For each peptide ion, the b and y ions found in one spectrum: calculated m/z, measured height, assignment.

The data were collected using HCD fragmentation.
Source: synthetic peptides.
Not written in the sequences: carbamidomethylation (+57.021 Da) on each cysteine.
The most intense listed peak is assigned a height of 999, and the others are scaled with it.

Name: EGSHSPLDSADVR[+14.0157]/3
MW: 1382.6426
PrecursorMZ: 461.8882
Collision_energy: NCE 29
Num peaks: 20
187.071 10 b2
189.135 120 y1
202.119 10 y3++
237.637 10 y4++
274.103 10 b3
281.153 30 y5++
288.203 999 y2
403.230 599 y3
411.162 30 b4
412.183 10 b8++
474.267 260 y4
498.194 80 b5
561.299 460 y5
595.247 30 b6
676.326 549 y6
708.331 50 b7
789.410 30 y7
823.358 40 b8
886.463 10 y8
910.390 10 b9

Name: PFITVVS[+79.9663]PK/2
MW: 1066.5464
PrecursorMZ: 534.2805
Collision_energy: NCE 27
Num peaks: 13
147.113 40 y1
244.166 190 y2
245.128 999 b2
358.213 220 b3
411.164 100 y3
459.260 70 b4
510.232 90 y4
558.329 50 b5
609.301 120 y5
657.397 20 b6
710.348 609 y6
823.432 859 y7
970.501 400 y8

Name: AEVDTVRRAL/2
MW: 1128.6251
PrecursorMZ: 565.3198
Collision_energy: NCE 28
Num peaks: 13
201.087 264 b2
300.155 38 b3
358.232 999 y6++
359.240 57 y3
415.182 19 b4
415.746 57 y7++
464.254 151 b8++
465.280 867 y8++
499.773 75 b9++
516.230 19 b5
529.801 19 y9++
771.400 38 b7
830.484 19 y7

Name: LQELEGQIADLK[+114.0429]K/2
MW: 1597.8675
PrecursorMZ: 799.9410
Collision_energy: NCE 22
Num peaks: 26
147.113 180 y1
242.150 669 b2
371.193 639 b3
389.251 200 y2
484.277 260 b4
502.335 210 y3
613.319 310 b5
614.848 30 y10++
617.362 300 y4
670.341 130 b6
679.370 380 y11++
688.399 529 y5
726.888 70 b12++
743.399 270 y12++
798.399 220 b7
801.483 360 y6
911.483 280 b8
929.541 150 y7
982.520 160 b9
986.563 999 y8
1097.547 180 b10
1115.605 649 y9
1210.631 100 b11
1228.690 470 y10
1357.732 739 y11
1452.769 130 b12

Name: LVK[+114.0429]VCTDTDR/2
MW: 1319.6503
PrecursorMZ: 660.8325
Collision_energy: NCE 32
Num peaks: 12
175.119 160 y1
213.160 110 b2
391.194 190 y3
455.298 200 b3
506.221 70 y4
554.366 60 b4
554.756 400 y8++
604.290 110 y9++
607.268 170 y5
767.299 829 y6
866.367 999 y7
1108.505 639 y8

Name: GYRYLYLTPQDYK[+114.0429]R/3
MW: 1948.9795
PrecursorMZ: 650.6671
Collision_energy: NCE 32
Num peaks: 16
175.119 100 y1
377.193 20 b3
417.257 40 y2
460.733 529 y6++
511.257 40 y7++
515.771 40 b8++
540.257 40 b4
580.320 230 y3
653.341 150 b5
695.347 450 y4
816.404 390 b6
823.406 280 y5
920.458 999 y6
929.488 310 b7
1021.506 90 y7
1030.536 230 b8

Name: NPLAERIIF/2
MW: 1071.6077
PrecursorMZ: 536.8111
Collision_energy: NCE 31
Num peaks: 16
166.086 230 y1
212.103 110 b2
279.170 60 y2
325.187 130 b3
341.188 80 b6++
396.224 20 b4
397.730 20 b7++
479.790 200 y8++
548.355 100 y4
677.398 250 y5
681.368 120 b6
748.435 999 y6
794.452 130 b7
861.519 410 y7
907.536 50 b8
958.572 40 y8

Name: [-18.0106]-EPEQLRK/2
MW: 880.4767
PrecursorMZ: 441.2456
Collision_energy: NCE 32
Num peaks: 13
147.113 210 y1
209.092 999 b2
272.682 70 y4++
303.214 629 y2
337.203 100 y5++
338.135 250 b3
385.730 150 y6++
416.298 689 y3
466.193 190 b4
544.357 579 y4
579.277 40 b5
673.399 549 y5
735.378 200 b6

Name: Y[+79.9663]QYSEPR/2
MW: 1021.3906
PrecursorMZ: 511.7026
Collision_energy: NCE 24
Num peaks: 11
175.119 10 y1
272.172 360 y2
372.096 539 b2
390.188 30 y6++
401.214 110 y3
488.246 440 y4
535.159 110 b3
622.191 20 b4
651.310 999 y5
751.233 20 b5
779.368 20 y6

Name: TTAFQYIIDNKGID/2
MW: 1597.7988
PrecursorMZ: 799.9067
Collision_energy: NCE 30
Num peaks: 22
134.045 29 y1
203.103 428 b2
247.129 71 y2
274.140 657 b3
421.208 314 b4
432.245 342 y4
546.288 557 y5
549.267 243 b5
589.806 29 y10++
661.315 828 y6
663.340 29 y11++
676.846 86 b12++
712.330 257 b6
774.399 999 y7
825.414 114 b7
887.483 757 y8
938.498 57 b8
1050.547 885 y9
1178.605 228 y10
1325.674 200 y11
1352.684 114 b12
1396.711 128 y12

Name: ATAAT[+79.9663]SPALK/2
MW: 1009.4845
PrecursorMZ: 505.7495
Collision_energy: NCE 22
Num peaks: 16
147.113 130 y1
173.092 569 b2
244.129 60 b3
260.197 30 y2
315.166 160 b4
331.234 10 y3
384.189 20 y7++
419.707 949 y8++
428.287 130 y4
470.231 470 y9++
515.319 160 y5
696.333 230 y6
751.302 20 b8
767.370 360 y7
838.407 999 y8
864.386 50 b9